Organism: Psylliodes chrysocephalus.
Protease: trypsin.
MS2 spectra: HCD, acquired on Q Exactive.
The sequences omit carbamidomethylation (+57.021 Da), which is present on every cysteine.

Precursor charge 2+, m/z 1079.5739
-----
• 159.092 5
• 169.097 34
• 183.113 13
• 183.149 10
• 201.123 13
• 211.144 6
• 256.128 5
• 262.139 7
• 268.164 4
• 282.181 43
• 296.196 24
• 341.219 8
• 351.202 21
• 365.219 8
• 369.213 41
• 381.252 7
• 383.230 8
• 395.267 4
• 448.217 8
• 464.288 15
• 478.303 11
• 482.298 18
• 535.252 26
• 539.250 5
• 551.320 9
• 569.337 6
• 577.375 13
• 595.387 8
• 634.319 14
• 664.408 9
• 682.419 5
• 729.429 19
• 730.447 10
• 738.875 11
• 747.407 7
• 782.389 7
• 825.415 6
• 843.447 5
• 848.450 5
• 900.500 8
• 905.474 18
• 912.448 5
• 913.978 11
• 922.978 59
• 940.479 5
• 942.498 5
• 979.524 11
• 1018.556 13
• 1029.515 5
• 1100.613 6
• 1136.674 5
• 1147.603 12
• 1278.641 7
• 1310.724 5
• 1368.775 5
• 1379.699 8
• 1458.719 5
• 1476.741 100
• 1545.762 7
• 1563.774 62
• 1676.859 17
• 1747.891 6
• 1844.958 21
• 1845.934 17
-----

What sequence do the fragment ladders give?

Neutral precursor mass: 2157.133 Da, from m/z 1079.5739 at charge 2+.

y series from the C-terminal end, starting value H2O + H+ (19.018):
y2 262.139: +243.121 = a gap that fits D + K, or R + S (order open)
y3 448.217: +186.078 = W
y4 535.252: +87.035 = S
y5 634.319: +99.067 = V
y6 747.407: +113.088 = L/I
y7 848.450: +101.043 = T
y8 905.474: +57.024 = G
y9 1018.556: +113.082 = L/I
y10 1147.603: +129.047 = E
y11 1278.641: +131.038 = M
y12 1379.699: +101.058 = T
y13 1476.741: +97.042 = P
y14 1563.774: +87.033 = S
y15 1676.859: +113.085 = L/I
y16 1747.891: +71.032 = A
y17 1844.958: +97.067 = P
Gap between the last y ion and the whole peptide (MH+): 313.18 = an unassigned stretch

Stepping through the b ions from the N-terminus, beginning from a proton (1.007):
b2 201.123: +200.116 = a gap that fits L/I + S, or T + V (order open)
b 482.298: +281.175 = an unassigned stretch
b 595.387: +113.089 = L/I
b 682.419: +87.032 = S

The complement of y 1844.958 lies 113.07 from b 201.123: L/I

Together the steps give <200.116>LPALSPTMELGTLVSW<243.121>, with each open stretch written as its mass. L stands for leucine or isoleucine, which have the same mass.

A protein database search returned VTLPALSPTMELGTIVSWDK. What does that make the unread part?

200.116 Da is VT, whose residues add up to 200.116.
243.121 Da is DK, whose residues add up to 243.122.
The peptide's calculated mass is 2157.139 Da.

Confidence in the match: secure
Marked peaks:
262.139	y2
448.217	y3
535.252	y4
634.319	y5
747.407	y6
848.450	y7
905.474	y8
1018.556	y9
1147.603	y10
1278.641	y11
1379.699	y12
1476.741	y13
738.875	y13^2
1563.774	y14
782.389	y14^2
1676.859	y15
1747.891	y16
1844.958	y17
922.978	y17^2
979.524	y18^2
201.123	b2
482.298	b5
595.387	b6
682.419	b7
1458.719	y13-H2O
1545.762	y14-H2O
913.978	y17-H2O^2
183.113	b2-H2O
296.196	b3-H2O
464.288	b5-H2O
577.375	b6-H2O
664.408	b7-H2O
169.097	PA internal
183.149	LP-CO internal
211.144	LP internal
282.181	LPA internal
369.213	PALS internal
383.230	TLPA internal
395.267	LPAL internal
159.092	imm(W)